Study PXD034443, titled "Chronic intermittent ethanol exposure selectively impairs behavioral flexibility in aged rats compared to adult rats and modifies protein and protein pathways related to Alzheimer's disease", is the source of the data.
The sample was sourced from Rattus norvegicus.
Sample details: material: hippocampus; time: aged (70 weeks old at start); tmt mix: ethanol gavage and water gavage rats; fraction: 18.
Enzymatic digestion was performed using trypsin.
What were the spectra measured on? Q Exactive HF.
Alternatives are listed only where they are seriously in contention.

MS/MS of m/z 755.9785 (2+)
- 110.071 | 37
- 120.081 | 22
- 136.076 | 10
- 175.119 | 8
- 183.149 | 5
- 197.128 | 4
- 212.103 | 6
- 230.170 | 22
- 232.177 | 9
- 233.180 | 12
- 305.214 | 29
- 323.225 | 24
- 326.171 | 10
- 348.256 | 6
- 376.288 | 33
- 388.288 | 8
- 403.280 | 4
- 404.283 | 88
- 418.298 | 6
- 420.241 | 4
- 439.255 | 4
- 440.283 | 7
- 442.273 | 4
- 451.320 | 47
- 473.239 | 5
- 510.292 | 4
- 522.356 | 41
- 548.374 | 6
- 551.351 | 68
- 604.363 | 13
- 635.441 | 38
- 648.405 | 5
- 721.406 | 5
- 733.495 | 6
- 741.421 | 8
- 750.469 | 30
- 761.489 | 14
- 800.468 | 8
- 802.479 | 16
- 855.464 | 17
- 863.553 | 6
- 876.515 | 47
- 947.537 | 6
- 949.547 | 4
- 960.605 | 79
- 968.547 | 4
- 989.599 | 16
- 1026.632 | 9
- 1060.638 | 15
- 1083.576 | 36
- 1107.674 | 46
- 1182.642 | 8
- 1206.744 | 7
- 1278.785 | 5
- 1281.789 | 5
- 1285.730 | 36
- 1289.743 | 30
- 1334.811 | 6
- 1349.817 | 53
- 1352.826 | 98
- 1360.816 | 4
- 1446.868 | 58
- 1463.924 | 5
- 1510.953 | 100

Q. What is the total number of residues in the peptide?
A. Its length is 8 residues.

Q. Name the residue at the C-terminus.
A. Residue: lysine (K).

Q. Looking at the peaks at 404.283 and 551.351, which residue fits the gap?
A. The observed gap, 147.068, agrees with the residue mass of phenylalanine (F), 147.068.

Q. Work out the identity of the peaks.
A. 451.320 (y1+) | 522.356 (y2+) | 635.441 (y3+) | 750.469 (y4+) | 863.553 (y5+) | 960.605 (y6+) | 1107.674 (y7+) | 404.283 (b1+) | 551.351 (b2+) | 648.405 (b3+) | 761.489 (b4+) | 876.515 (b5+) | 989.599 (b6+) | 1060.638 (b7+) | 376.288 (a1+) | 733.495 (a4+) | 1510.953 (parent+) | 326.171 (internal PID) | 439.255 (internal PIDL) | 473.239 (internal FPID) | 510.292 (internal PIDLA) | 120.081 (immonium F) | 305.214 (whole tag)

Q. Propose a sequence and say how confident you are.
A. [TMTpro]-VFPIDLAK[TMTpro]
Certainty: 0.99

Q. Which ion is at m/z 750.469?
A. m/z 750.469 is identified as y4+, representing the last 4 residues (DLAK), charge 1+.

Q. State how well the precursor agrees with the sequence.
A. The theoretical m/z is 755.9781, which gives an error of +0.6 ppm.

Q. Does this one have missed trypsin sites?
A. No missed cleavages.

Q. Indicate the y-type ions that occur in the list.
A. y1, y2, y3, y4, y5, y6 and y7.